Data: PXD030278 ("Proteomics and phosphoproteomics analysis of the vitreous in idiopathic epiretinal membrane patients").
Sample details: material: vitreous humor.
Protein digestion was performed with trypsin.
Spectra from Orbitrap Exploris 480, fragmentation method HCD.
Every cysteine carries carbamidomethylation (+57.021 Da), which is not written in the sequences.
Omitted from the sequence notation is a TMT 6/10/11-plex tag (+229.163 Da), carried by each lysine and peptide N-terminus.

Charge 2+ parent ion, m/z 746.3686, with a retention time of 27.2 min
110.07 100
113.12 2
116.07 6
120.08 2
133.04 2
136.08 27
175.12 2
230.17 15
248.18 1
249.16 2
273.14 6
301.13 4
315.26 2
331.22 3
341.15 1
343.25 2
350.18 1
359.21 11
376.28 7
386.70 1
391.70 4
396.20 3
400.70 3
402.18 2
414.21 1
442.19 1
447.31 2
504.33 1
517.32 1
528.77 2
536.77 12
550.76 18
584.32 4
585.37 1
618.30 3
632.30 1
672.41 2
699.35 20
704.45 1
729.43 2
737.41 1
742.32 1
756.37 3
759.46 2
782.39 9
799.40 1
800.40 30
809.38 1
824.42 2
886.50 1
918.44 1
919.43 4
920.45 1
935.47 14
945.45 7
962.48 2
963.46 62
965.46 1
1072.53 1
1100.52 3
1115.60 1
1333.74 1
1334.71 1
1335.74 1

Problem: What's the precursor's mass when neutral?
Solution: (m/z − 1.00728) × 2 = 1490.723 Da.

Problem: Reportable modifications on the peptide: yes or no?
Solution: Negative.

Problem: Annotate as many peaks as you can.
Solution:
- 116.07: y1+
- 359.21: b1+
- 584.32: b3+
- 699.35: b4+
- 800.40: b5+
- 963.46: b6+
- 1100.52: b7+
- 550.76: b7++
- 632.30: b8++
- 782.39: b5-H2O+
- 945.45: b6-H2O+
- 331.22: a1+
- 935.47: a6+
- 1072.53: a7+
- 273.14: internal YH-CO
- 301.13: internal YH
- 341.15: internal PQD
- 402.18: internal TYH
- 414.21: internal HYL
- 442.19: internal PQDT
- 742.32: internal PQDTYH
- 110.07: imm. H
- 136.08: imm. Y
- 230.17: cleaved tag

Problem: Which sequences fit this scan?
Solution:
1. EPQDTYHYLP - secure, 99%

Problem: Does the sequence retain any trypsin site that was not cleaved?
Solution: There are none.

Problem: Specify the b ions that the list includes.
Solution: b1, b3, b4, b5, b6, b7 and b8.

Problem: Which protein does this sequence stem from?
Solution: Clusterin (CLU, P10909), residues 199 to 208.